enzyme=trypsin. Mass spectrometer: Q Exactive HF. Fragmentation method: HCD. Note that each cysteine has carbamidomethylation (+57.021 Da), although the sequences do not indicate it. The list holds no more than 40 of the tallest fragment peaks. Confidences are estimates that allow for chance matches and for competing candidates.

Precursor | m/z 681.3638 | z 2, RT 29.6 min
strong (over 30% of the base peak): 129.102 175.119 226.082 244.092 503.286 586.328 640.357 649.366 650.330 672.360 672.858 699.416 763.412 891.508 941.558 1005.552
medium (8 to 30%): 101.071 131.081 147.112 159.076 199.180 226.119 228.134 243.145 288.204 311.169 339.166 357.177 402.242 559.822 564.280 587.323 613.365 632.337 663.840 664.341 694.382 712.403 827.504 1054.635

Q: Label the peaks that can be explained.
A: [(175.12, "y1 +R"), (288.20, "y2 +L"), (402.24, "y3 +N"), (650.33, "y5 +M[+15.9949]T"), (763.41, "y6 +L"), (891.51, "y7 +K"), (1005.55, "y8 +N"), (559.82, "y9(2+) +L"), (244.09, "b2 +EN"), (357.18, "b3 +L"), (712.40, "b6 +NKL"), (586.33, "y5-CH4SO"), (699.42, "y6-CH4SO"), (827.50, "y7-CH4SO"), (941.56, "y8-CH4SO"), (1054.64, "y9-CH4SO"), (226.08, "b2-H2O"), (339.17, "b3-H2O"), (694.38, "b6-H2O"), (649.37, "precursor-CH4SO(2+)"), (672.36, "precursor-H2O(2+)"), (672.86, "precursor-NH3(2+)"), (228.13, "internal NL"), (243.15, "internal NK")]

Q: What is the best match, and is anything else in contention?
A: ENLNKLM[+15.9949]TNLR (99%)

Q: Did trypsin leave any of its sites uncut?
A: Number missed: 1, directly after K5.

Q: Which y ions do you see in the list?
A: y1, y2, y3, y5, y6, y7, y8 and y9.

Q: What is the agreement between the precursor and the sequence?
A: Taking 681.3639 as the calculated m/z, the error equals -0.2 ppm.

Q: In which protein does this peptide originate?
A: Myosin-2 (Myh2, G3UW82), residues 660 to 670; the same sequence is also encoded elsewhere (other genes: 5).